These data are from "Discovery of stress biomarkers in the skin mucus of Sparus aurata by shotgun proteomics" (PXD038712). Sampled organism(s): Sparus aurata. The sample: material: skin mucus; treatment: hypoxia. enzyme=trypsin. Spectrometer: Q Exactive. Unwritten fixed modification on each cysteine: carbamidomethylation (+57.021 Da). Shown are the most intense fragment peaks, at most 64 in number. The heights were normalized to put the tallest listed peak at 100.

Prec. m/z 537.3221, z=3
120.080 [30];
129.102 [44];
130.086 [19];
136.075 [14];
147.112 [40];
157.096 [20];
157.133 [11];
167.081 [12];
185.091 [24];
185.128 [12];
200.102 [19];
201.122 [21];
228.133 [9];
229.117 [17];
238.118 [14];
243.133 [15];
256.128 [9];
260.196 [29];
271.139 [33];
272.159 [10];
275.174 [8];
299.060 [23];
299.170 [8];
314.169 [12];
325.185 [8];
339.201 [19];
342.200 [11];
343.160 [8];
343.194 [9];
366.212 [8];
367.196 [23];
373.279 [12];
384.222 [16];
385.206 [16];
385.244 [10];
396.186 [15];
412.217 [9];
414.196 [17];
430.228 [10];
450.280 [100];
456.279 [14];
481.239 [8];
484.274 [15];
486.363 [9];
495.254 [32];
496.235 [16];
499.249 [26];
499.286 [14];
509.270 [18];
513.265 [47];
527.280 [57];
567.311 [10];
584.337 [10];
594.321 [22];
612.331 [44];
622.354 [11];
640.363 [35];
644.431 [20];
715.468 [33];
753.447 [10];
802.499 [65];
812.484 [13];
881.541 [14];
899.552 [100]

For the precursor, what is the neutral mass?
Multiplying (m/z − 1.00728) by 3 gives a neutral mass of 1608.944 Da.

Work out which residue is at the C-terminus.
K, that is, lysine.

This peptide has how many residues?
The peptide has 16 residues.

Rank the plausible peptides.
QAAIEVVPSASALIIK
Certainty: 0.99

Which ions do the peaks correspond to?
899.552,y9
450.280,y9(2+)
802.499,y8
527.280,internal PSASAL
513.265,b5
612.331,b6
129.102,y1-H2O
147.112,y1
715.468,y7
271.139,b3
495.254,b5-H2O
260.196,y2
185.091,internal PS
367.196,b4-NH3
594.321,b6-H2O
201.122,internal EV-CO
157.096,internal PS-CO
644.431,y6
200.102,b2
130.086,y1-NH3
414.196,internal PSASA
229.117,internal EV
385.206,internal AAIE
384.222,b4
496.235,b5-NH3
243.133,internal IE
238.118,internal PSA-H2O
881.541,y9-H2O
314.169,internal AIE
373.279,y3
185.128,internal AI
167.081,internal PS-H2O
157.133,internal AI-CO
342.200,internal IEV
272.159,internal SAL
584.337,a6
385.244,internal SALI
486.363,y4
256.128,internal PSA
343.194,internal ASAL
343.160,internal PSAS
366.212,b4-H2O

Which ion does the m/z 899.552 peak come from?
It is y9 at m/z 899.552: the last 9 residues (PSASALIIK), charge 1+.

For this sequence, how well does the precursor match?
Compared with the calculated m/z (537.3223), the error amounts to -0.4 ppm.

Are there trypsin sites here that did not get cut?
The peptide contains none.

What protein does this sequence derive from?
Large ribosomal subunit protein uL11 (RPL12, A0A671X718), residues 54 to 69.